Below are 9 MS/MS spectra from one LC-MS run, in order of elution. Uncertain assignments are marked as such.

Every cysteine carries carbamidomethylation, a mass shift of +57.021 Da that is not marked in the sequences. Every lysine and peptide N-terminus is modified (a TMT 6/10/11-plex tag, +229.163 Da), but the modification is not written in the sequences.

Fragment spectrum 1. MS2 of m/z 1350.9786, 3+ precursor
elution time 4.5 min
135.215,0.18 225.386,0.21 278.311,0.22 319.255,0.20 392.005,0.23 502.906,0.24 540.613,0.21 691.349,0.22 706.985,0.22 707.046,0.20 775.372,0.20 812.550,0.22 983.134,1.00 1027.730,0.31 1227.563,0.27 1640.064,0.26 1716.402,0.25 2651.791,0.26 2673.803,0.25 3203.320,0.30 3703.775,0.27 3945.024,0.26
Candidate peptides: unidentified

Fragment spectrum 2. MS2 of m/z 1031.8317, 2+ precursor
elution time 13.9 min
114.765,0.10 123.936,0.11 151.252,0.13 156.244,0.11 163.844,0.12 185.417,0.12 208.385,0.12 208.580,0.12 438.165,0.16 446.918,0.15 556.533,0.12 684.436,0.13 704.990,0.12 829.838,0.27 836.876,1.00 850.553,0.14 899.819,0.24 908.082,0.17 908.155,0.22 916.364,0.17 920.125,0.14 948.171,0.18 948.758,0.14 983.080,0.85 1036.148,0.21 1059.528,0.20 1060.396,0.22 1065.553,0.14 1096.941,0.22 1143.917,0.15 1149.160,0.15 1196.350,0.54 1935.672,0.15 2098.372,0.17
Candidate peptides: no peptide assigned

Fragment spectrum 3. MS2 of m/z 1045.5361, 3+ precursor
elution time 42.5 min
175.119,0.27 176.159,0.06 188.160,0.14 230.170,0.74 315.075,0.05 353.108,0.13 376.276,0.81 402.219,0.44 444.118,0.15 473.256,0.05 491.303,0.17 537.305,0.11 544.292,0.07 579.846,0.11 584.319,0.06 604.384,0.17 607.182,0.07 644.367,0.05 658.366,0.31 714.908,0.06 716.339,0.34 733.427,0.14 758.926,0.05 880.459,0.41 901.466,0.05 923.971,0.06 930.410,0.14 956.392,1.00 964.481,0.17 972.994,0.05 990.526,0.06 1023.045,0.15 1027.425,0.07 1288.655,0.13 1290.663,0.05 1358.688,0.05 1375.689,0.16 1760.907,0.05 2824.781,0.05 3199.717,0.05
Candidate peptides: {"GDAAGDKLELSEDSPNSEQELDK": 0.99}
Modified residues: only the fixed ones
Formula: C123[13C]12H219N30[15N]3O51
Bonds covered: 14 of 22
Order taken from the database: G1-D2, G5-D6, L8-E9, S11-D13, P15-S17, E18-Q19
Explained peaks:
175.119,0.27 [unknown] 176.159,0.06 [unknown] 188.160,0.14 [unknown] 230.170,0.74 [intact tag] 315.075,0.05 [unknown] 353.108,0.13 [unknown] 376.276,0.81 [y1] 402.219,0.44 [b2] 444.118,0.15 [unknown] 473.256,0.05 [b3] 491.303,0.17 [y2] 537.305,0.11 [b7++] 544.292,0.07 [b4] 579.846,0.11 [unknown] 584.319,0.06 [unknown] 604.384,0.17 [y3] 607.182,0.07 [unknown] 644.367,0.05 [unknown] 658.366,0.31 [b9++] 714.908,0.06 [b10++] 716.339,0.34 [b6] 733.427,0.14 [y4] 758.926,0.05 [unknown] 880.459,0.41 [b13++] 901.466,0.05 [unknown] 923.971,0.06 [b14++] 930.410,0.14 [unknown] 956.392,1.00 [unknown] 964.481,0.17 [unknown] 972.994,0.05 [unknown] 990.526,0.06 [y6] 1023.045,0.15 [unknown] 1027.425,0.07 [unknown] 1288.655,0.13 [y9] 1290.663,0.05 [unknown] 1358.688,0.05 [unknown] 1375.689,0.16 [y10] 1760.907,0.05 [unknown] 2824.781,0.05 [unknown] 3199.717,0.05 [unknown]

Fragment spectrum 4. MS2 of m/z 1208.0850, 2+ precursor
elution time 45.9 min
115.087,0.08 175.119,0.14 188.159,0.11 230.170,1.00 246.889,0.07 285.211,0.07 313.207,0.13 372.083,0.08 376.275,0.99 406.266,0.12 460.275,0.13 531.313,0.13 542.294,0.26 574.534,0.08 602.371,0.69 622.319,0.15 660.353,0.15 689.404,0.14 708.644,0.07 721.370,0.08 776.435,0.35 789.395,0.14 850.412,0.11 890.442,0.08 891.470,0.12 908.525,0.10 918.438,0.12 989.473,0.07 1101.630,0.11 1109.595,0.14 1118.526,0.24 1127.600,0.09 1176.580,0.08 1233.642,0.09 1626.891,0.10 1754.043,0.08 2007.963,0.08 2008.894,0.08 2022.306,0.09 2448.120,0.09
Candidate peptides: {"M[Oxidation]FAEEEAELTQDSSPEK": 0.90}
Modified residues: oxidation on M1
Formula: C97[13C]8H165N21[15N]2O39S
Bonds covered: 6 of 16
From protein: Nucleotide exchange factor SIL1 (Sil1, Q9EPK6)
Location: 348-364
Protein's organism: Mus musculus
Order taken from the database: M1-E8, L9-Q11, P15-E16
Explained peaks:
115.087,0.08 [unknown] 175.119,0.14 [unknown] 188.159,0.11 [unknown] 230.170,1.00 [intact tag] 246.889,0.07 [unknown] 285.211,0.07 [unknown] 313.207,0.13 [unknown] 372.083,0.08 [unknown] 376.275,0.99 [y1] 406.266,0.12 [unknown] 460.275,0.13 [b2-CH4SO] 531.313,0.13 [b3-CH4SO] 542.294,0.26 [unknown] 574.534,0.08 [unknown] 602.371,0.69 [y3] 622.319,0.15 [unknown] 660.353,0.15 [b4-CH4SO] 689.404,0.14 [y4] 708.644,0.07 [unknown] 721.370,0.08 [unknown] 776.435,0.35 [y5] 789.395,0.14 [b5-CH4SO] 850.412,0.11 [unknown] 890.442,0.08 [unknown] 891.470,0.12 [y6] 908.525,0.10 [unknown] 918.438,0.12 [b6-CH4SO] 989.473,0.07 [b7-CH4SO] 1101.630,0.11 [unknown] 1109.595,0.14 [unknown] 1118.526,0.24 [b8-CH4SO] 1127.600,0.09 [unknown] 1176.580,0.08 [unknown] 1233.642,0.09 [y9] 1626.891,0.10 [unknown] 1754.043,0.08 [unknown] 2007.963,0.08 [unknown] 2008.894,0.08 [unknown] 2022.306,0.09 [unknown] 2448.120,0.09 [unknown]

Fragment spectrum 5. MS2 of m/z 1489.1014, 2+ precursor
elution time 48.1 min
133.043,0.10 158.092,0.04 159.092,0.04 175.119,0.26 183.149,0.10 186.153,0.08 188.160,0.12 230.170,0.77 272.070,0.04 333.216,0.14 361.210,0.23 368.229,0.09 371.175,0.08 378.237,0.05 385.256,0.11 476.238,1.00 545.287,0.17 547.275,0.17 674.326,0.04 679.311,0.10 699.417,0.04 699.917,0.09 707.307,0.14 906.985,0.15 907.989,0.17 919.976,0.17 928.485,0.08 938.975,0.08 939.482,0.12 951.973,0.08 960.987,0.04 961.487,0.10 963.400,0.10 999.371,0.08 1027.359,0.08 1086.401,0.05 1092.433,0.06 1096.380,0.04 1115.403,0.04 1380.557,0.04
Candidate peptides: {"MDACCCSVGAAWGTEECEECPLR": 0.99}
Modified residues: only the fixed ones
Formula: C115[13C]4H186N33[15N]O43S6
Bonds covered: 11 of 22
From protein: Fibrillin-1 (Fbn1, Q61554)
Location: 979-1001
Protein's organism: Mus musculus
Order taken from the database: S7-E15, C17-E18, P21-L22
Explained peaks:
133.043,0.10 [Imm-C(cam)] 158.092,0.04 [y1-NH3] 159.092,0.04 [Imm-W] 175.119,0.26 [y1] 183.149,0.10 [unknown] 186.153,0.08 [unknown] 188.160,0.12 [unknown] 230.170,0.77 [intact tag] 272.070,0.04 [unknown] 333.216,0.14 [a1] 361.210,0.23 [b1] 368.229,0.09 [y3-NH3] 371.175,0.08 [int(CPL)] 378.237,0.05 [unknown] 385.256,0.11 [y3] 476.238,1.00 [b2] 545.287,0.17 [y4] 547.275,0.17 [b3] 674.326,0.04 [y5] 679.311,0.10 [a4] 699.417,0.04 [unknown] 699.917,0.09 [unknown] 707.307,0.14 [b4] 906.985,0.15 [unknown] 907.989,0.17 [unknown] 919.976,0.17 [unknown] 928.485,0.08 [unknown] 938.975,0.08 [unknown] 939.482,0.12 [unknown] 951.973,0.08 [unknown] 960.987,0.04 [unknown] 961.487,0.10 [unknown] 963.400,0.10 [y7] 999.371,0.08 [a6] 1027.359,0.08 [b6] 1086.401,0.05 [unknown] 1092.433,0.06 [y8] 1096.380,0.04 [b7-H2O] 1115.403,0.04 [unknown] 1380.557,0.04 [unknown]

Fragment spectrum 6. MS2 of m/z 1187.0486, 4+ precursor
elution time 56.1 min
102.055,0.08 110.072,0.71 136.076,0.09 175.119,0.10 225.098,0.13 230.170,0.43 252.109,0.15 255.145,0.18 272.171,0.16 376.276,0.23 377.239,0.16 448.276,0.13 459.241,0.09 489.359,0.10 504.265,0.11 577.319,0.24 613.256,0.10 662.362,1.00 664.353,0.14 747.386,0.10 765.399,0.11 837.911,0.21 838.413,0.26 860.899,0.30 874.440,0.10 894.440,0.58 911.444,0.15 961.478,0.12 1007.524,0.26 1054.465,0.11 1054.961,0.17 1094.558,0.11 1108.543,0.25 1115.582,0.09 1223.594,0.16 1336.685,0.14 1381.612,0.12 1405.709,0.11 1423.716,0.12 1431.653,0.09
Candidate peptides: {"FAESTEISELSHNFVM[Oxidation]VNLEDEEEPRDEDFSPDGGYIPR": 0.99}
Modified residues: oxidation on M16
Formula: C203[13C]4H307N50[15N]O75S
Bonds covered: 21 of 38
From protein: Thioredoxin domain-containing protein 12 (Txndc12, Q9CQU0)
Location: 74-112
Protein's organism: Mus musculus
Order taken from the database: H12-N13, V15-D21, P25-D29, P32-D33, G34-I37
Explained peaks:
102.055,0.08 [Imm-E] 110.072,0.71 [Imm-H] 136.076,0.09 [Imm-Y] 175.119,0.10 [y1] 225.098,0.13 [int(SH)] 230.170,0.43 [intact tag] 252.109,0.15 [int(HN)] 255.145,0.18 [y2-NH3] 272.171,0.16 [y2] 376.276,0.23 [unknown] 377.239,0.16 [b1] 448.276,0.13 [b2] 459.241,0.09 [unknown] 489.359,0.10 [unknown] 504.265,0.11 [unknown] 577.319,0.24 [b3] 613.256,0.10 [int(PRDED)] 662.362,1.00 [y6] 664.353,0.14 [b4] 747.386,0.10 [b5-H2O] 765.399,0.11 [b5] 837.911,0.21 [b13++] 838.413,0.26 [b13++ isotope] 860.899,0.30 [y15++] 874.440,0.10 [y8] 894.440,0.58 [b6] 911.444,0.15 [b14++] 961.478,0.12 [y9] 1007.524,0.26 [b7] 1054.465,0.11 [y18++] 1054.961,0.17 [y18++ isotope] 1094.558,0.11 [b8] 1108.543,0.25 [y10] 1115.582,0.09 [unknown] 1223.594,0.16 [b9] 1336.685,0.14 [b10] 1381.612,0.12 [unknown] 1405.709,0.11 [b11-H2O] 1423.716,0.12 [b11] 1431.653,0.09 [unknown]

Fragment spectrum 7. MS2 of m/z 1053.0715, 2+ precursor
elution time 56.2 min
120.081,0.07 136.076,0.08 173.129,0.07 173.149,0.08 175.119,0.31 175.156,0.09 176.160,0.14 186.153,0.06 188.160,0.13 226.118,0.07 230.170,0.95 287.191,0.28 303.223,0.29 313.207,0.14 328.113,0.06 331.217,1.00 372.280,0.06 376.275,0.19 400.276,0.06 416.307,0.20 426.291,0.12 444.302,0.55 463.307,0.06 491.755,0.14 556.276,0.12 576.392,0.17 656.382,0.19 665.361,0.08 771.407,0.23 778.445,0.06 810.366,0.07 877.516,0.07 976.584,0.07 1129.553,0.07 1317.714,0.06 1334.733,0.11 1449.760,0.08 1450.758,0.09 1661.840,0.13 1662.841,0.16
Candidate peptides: {"TLPDDQTEVVIYVVER": 0.99}
Modified residues: only the fixed ones
Formula: C91[13C]4H154N21[15N]O31
Bonds covered: 9 of 15
From protein: Nuclear pore complex protein Nup54 (Nup54, Q8BTS4)
Location: 235-250
Protein's organism: Mus musculus
Order taken from the database: P3-D4, Q6-E8, Y12-E15
Explained peaks:
120.081,0.07 [unknown] 136.076,0.08 [Imm-Y] 173.129,0.07 [unknown] 173.149,0.08 [unknown] 175.119,0.31 [y1] 175.156,0.09 [unknown] 176.160,0.14 [unknown] 186.153,0.06 [unknown] 188.160,0.13 [unknown] 226.118,0.07 [unknown] 230.170,0.95 [intact tag] 287.191,0.28 [unknown] 303.223,0.29 [a1] 313.207,0.14 [unknown] 328.113,0.06 [int(PDD)] 331.217,1.00 [b1] 372.280,0.06 [unknown] 376.275,0.19 [unknown] 400.276,0.06 [unknown] 416.307,0.20 [a2] 426.291,0.12 [b2-H2O] 444.302,0.55 [b2] 463.307,0.06 [unknown] 491.755,0.14 [unknown] 556.276,0.12 [unknown] 576.392,0.17 [unknown] 656.382,0.19 [b4] 665.361,0.08 [y5] 771.407,0.23 [b5] 778.445,0.06 [y6] 810.366,0.07 [unknown] 877.516,0.07 [y7] 976.584,0.07 [y8] 1129.553,0.07 [b8] 1317.714,0.06 [y11-NH3] 1334.733,0.11 [y11] 1449.760,0.08 [y12] 1450.758,0.09 [y12 isotope] 1661.840,0.13 [y14] 1662.841,0.16 [y14 isotope]

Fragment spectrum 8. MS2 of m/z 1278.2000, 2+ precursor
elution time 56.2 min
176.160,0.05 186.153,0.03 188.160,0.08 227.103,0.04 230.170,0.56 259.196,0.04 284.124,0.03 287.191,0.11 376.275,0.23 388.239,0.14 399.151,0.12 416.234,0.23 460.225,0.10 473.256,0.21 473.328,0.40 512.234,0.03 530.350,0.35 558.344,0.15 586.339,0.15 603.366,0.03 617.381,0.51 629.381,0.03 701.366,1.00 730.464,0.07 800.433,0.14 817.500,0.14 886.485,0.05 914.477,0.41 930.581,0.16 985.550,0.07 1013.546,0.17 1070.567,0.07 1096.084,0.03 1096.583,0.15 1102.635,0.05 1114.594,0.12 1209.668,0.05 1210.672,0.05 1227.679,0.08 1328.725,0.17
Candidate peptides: {"GEGLDVNVTLPEGDISISGPK": 0.99}
Modified residues: only the fixed ones
Formula: C106[13C]8H189N25[15N]2O38
Bonds covered: 18 of 20
From protein: AHNAK nucleoprotein (Ahnak, E9Q616)
Location: 644-664
Protein's organism: Mus musculus
Order taken from the database: P11-E12, G13-D14
Explained peaks:
176.160,0.05 [unknown] 186.153,0.03 [unknown] 188.160,0.08 [unknown] 227.103,0.04 [int(PE)] 230.170,0.56 [intact tag] 259.196,0.04 [a1] 284.124,0.03 [int(PEG)] 287.191,0.11 [b1] 376.275,0.23 [y1] 388.239,0.14 [a2] 399.151,0.12 [int(PEGD)] 416.234,0.23 [b2] 460.225,0.10 [unknown] 473.256,0.21 [b3] 473.328,0.40 [y2] 512.234,0.03 [int(PEGDI)] 530.350,0.35 [y3] 558.344,0.15 [a4] 586.339,0.15 [b4] 603.366,0.03 [unknown] 617.381,0.51 [y4] 629.381,0.03 [unknown] 701.366,1.00 [b5] 730.464,0.07 [y5] 800.433,0.14 [b6] 817.500,0.14 [y6] 886.485,0.05 [a7] 914.477,0.41 [b7] 930.581,0.16 [y7] 985.550,0.07 [a8] 1013.546,0.17 [b8] 1070.567,0.07 [unknown] 1096.084,0.03 [unknown] 1096.583,0.15 [b9-H2O] 1102.635,0.05 [y9] 1114.594,0.12 [b9] 1209.668,0.05 [b10-H2O] 1210.672,0.05 [b10-H2O isotope] 1227.679,0.08 [b10] 1328.725,0.17 [y11]

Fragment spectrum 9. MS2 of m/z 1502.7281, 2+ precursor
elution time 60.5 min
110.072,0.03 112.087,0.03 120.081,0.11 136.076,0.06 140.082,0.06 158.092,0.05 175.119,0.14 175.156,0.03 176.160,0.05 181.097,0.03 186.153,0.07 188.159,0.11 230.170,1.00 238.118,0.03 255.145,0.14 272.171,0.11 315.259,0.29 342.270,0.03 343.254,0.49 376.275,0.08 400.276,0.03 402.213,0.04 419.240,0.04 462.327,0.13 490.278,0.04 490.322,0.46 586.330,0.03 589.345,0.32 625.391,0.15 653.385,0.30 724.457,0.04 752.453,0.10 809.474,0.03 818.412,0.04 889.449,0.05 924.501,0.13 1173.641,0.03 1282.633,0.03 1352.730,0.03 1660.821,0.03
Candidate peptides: {"LFYVGDGANDFCPM[Oxidation]GLLAGGDVAFPR": 0.99}
Modified residues: oxidation on M14
Formula: C133[13C]4H203N32[15N]O39S2
Bonds covered: 13 of 25
From protein: Phosphoethanolamine/phosphocholine phosphatase (Phospho1, Q8R2H9)
Location: 198-223
Protein's organism: Mus musculus
Order taken from the database: G7-L17, G19-D21
Explained peaks:
110.072,0.03 [unknown] 112.087,0.03 [Imm-R-NH3] 120.081,0.11 [Imm-F] 136.076,0.06 [Imm-Y] 140.082,0.06 [unknown] 158.092,0.05 [y1-NH3] 175.119,0.14 [y1] 175.156,0.03 [unknown] 176.160,0.05 [unknown] 181.097,0.03 [unknown] 186.153,0.07 [unknown] 188.159,0.11 [unknown] 230.170,1.00 [intact tag] 238.118,0.03 [unknown] 255.145,0.14 [y2-NH3] 272.171,0.11 [y2] 315.259,0.29 [a1] 342.270,0.03 [unknown] 343.254,0.49 [b1] 376.275,0.08 [unknown] 400.276,0.03 [unknown] 402.213,0.04 [y3-NH3] 419.240,0.04 [y3] 462.327,0.13 [a2] 490.278,0.04 [y4] 490.322,0.46 [b2] 586.330,0.03 [unknown] 589.345,0.32 [y5] 625.391,0.15 [a3] 653.385,0.30 [b3] 724.457,0.04 [a4] 752.453,0.10 [b4] 809.474,0.03 [b5] 818.412,0.04 [y8] 889.449,0.05 [y9] 924.501,0.13 [b6] 1173.641,0.03 [unknown] 1282.633,0.03 [unknown] 1352.730,0.03 [y14-CH4SO] 1660.821,0.03 [unknown]

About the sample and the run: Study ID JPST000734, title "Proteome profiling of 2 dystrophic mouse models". Species sampled: Mus musculus. Recorded for this sample: strain: C57BL/6 background; material: tibialis anterior muscle; health: mixed: healthy and Duchenne muscular dystrophy models; time: 16 weeks of age; multiplexed genotypes: wild type, mdx, mdx52 (3 mice each); fraction: IEF fraction 08. Protein digestion was performed with trypsin. Spectra from Q Exactive, fragmentation method HCD.